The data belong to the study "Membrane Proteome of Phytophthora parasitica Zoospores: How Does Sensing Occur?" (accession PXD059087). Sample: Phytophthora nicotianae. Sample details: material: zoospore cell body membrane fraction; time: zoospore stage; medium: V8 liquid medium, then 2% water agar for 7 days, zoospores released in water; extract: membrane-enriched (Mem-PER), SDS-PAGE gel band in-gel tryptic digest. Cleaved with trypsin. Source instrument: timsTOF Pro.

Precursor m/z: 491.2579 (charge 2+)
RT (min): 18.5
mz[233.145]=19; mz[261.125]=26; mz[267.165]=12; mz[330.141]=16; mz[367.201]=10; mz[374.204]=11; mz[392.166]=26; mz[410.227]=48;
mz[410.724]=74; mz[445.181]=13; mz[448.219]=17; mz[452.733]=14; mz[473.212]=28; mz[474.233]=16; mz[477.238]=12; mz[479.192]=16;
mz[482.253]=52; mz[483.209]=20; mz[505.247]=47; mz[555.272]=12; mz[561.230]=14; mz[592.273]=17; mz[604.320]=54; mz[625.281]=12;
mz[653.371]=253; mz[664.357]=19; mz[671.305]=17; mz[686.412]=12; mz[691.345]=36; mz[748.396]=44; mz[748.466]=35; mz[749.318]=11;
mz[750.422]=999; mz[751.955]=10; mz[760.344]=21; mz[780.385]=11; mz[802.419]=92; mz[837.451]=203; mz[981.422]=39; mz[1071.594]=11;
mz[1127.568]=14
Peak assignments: y5 = 653.371 | y6 +P = 750.422 | y7 +S = 837.451 | y6-NH3(2+) = 367.201 | y7-H2O(2+) = 410.227 | y7-NH3(2+) = 410.724 | precursor-H2O(2+) = 482.253 | int. PY = 261.125 | int. PYM = 392.166 | int. PYMI = 505.247 | int. PYMIV = 604.320
Sequence: GSSPYMIVK, about even